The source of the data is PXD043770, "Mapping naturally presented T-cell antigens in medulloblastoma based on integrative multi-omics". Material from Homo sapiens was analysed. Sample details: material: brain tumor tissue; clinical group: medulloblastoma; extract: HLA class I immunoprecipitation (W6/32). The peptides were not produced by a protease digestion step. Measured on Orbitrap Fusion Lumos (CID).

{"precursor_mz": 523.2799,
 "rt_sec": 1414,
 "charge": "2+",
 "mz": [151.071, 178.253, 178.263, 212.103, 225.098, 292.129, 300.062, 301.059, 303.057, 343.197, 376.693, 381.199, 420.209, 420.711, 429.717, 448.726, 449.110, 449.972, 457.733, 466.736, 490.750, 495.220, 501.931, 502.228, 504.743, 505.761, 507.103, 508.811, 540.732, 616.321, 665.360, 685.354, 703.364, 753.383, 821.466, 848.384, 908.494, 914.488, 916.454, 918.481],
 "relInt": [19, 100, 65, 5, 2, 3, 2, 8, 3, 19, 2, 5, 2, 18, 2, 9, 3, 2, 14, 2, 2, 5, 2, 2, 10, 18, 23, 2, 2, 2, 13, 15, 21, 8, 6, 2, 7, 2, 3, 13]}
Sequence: HSRPPQPNI
ID confidence: secure
Modified residues: none; Elemental formula: C45H72N16O13; Theoretical neutral mass: 1044.5465 Da; Precursor error: -1.2 ppm; Cleavages seen: 5 of 8; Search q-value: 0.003; Protein's organism: Homo sapiens; Stretches of unproven order: P4-Q6, P7-N8
Assignments: 343.20 -> y3; 665.36 -> y6; 821.47 -> y7; 908.49 -> y8; 225.10 -> b2; 381.20 -> b3; 703.36 -> b6; 457.73 -> b8^2; 685.35 -> b6-H2O; 448.73 -> b8-H2O^2